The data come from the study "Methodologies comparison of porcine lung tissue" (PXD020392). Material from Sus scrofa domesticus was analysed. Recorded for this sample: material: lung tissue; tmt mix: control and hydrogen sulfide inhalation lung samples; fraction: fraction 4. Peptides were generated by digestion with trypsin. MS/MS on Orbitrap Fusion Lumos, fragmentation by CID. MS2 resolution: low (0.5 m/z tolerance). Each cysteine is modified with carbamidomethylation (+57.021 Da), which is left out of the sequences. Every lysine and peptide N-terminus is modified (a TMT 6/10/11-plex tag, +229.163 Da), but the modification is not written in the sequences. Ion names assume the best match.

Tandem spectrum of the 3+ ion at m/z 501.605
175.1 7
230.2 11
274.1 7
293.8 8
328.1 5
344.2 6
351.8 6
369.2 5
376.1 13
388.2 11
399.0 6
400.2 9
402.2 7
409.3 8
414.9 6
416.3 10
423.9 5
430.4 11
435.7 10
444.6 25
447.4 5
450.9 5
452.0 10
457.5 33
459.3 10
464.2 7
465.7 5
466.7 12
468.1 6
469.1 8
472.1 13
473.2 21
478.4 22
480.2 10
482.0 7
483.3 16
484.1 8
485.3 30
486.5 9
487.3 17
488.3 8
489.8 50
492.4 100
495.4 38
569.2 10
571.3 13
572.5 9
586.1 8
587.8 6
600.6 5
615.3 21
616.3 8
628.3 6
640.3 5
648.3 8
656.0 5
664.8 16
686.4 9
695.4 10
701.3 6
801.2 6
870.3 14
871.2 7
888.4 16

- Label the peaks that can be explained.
  175.1 y1; 274.1 y2; 351.8 y6++; 388.2 y3; 400.2 y7-H2O++; 409.3 y7++; 435.7 b6-H2O++; 444.6 b6++; 457.5 y8-H2O++; 466.7 y8++; 492.4 b7-H2O++; 495.4 prec-H2O+++; 571.3 b3; 615.3 y5; 616.3 y5 13C; 664.8 b10++; 686.4 b4; 888.4 b6

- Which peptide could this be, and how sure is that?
  ELVDDSINNVR, 0.99